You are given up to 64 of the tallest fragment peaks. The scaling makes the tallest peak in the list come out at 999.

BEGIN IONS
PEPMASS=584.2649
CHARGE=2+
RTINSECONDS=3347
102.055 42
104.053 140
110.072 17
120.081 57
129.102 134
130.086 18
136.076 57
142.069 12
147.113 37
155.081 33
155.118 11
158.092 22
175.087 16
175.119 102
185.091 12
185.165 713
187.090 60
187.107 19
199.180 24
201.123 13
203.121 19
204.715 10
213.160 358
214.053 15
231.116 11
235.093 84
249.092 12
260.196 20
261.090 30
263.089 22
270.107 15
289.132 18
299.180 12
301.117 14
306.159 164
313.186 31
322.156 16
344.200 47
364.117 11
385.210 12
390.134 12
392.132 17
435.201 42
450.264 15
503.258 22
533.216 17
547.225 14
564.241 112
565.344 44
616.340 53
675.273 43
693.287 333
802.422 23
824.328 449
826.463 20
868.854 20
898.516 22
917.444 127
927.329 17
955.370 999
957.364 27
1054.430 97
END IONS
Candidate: LVMMEEEMR
Estimated confidence: 99%
Could also be: nothing close
Mods: none
Formula: C47H82N12O16S3
Monoisotopic mass: 1166.5134 Da
Matched intensity: 78%
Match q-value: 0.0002
Species: Drosophila melanogaster
Neutral mass: 1166.515 Da
Order not fixed by the main ion series: none
Peaks accounted for:
175.119  y1
306.159  y2
435.201  y3
564.241  y4
693.287  y5
824.328  y6
955.370  y7
1054.430  y8
213.160  b2
344.200  b3
158.092  y1-NH3
289.132  y2-NH3
675.273  y5-H2O
185.165  a2
203.121  int. VM-CO
231.116  int. VM
235.093  int. MM-CO
261.090  int. ME
263.089  int. MM
390.134  int. MEE
392.132  int. MME
102.055  imm(E)
104.053  imm(M)

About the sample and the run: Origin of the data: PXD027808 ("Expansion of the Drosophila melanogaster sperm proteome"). The material is from Drosophila melanogaster. The sample: strain: w1118; material: sperm from seminal vesicles; time: 7 days old; medium: cornmeal medium. Digestion was done with trypsin. MS/MS acquired on Q Exactive.